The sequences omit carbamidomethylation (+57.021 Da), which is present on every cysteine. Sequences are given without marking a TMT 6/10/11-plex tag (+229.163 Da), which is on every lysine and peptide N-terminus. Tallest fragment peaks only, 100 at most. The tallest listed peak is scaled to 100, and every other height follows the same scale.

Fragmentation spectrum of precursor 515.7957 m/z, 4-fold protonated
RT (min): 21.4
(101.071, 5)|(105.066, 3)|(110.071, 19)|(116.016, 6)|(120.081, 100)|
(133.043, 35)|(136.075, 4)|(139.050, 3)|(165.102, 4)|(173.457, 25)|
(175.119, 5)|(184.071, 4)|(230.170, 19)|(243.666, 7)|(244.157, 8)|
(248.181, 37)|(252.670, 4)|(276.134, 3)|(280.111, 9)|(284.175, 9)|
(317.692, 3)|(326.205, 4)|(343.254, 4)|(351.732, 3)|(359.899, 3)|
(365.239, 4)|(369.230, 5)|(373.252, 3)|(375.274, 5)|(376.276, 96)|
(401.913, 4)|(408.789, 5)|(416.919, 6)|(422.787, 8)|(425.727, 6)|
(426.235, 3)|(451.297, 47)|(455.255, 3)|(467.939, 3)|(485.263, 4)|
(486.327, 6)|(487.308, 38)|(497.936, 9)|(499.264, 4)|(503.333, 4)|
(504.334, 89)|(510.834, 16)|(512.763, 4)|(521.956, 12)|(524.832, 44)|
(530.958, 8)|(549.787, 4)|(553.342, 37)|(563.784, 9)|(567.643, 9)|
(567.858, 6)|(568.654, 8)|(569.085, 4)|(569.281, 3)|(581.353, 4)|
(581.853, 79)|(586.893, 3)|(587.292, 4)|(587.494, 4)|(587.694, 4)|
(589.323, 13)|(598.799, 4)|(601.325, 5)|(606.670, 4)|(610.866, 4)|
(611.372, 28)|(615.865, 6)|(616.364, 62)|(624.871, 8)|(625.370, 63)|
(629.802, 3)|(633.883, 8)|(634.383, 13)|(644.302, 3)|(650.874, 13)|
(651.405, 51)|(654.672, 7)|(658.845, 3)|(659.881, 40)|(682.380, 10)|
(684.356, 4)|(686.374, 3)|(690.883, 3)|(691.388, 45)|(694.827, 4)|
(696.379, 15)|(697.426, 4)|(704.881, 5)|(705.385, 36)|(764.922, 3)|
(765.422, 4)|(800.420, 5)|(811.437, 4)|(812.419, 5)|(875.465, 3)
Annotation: [(376.276, "y1"), (504.334, "y2"), (252.670, "y2^2"), (651.405, "y3"), (326.205, "y3^2"), (811.437, "y4"), (373.252, "b3^2"), (422.787, "b4^2"), (451.297, "b5^2"), (524.832, "b6^2"), (553.342, "b7^2"), (581.853, "b8^2"), (625.370, "b9^2"), (705.385, "b10^2"), (486.327, "y2-H2O"), (487.308, "y2-NH3"), (244.157, "y2-NH3^2"), (634.383, "y3-NH3"), (317.692, "y3-NH3^2"), (616.364, "b9-H2O^2"), (696.379, "b10-H2O^2"), (276.134, "internal FQ"), (101.071, "imm. Q"), (120.081, "imm. F"), (133.043, "imm. C(cam)"), (230.170, "tag ion")]
Best match: KASVGFGGSCFQK
Confidence: 99%
PTMs: only the fixed ones
Molecular formula: C84[13C]12H153N20[15N]3O24S
Precursor mass error: +2.1 ppm
Matched intensity: 61%
Backbone bonds with an ion: 10 of 12
Measured neutral mass: 2059.154 Da
Specificity: one end was not made by the enzyme

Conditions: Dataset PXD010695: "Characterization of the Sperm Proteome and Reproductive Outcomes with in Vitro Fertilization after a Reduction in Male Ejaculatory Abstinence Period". Species of origin: Homo sapiens. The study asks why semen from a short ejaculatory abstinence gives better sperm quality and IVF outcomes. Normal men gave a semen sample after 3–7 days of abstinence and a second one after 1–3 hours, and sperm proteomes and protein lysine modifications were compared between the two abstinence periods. Experimental condition: material: sperm from semen; clinical group: normal. Proteins were digested with trypsin. Fragmentation by HCD; spectra measured on Orbitrap Fusion.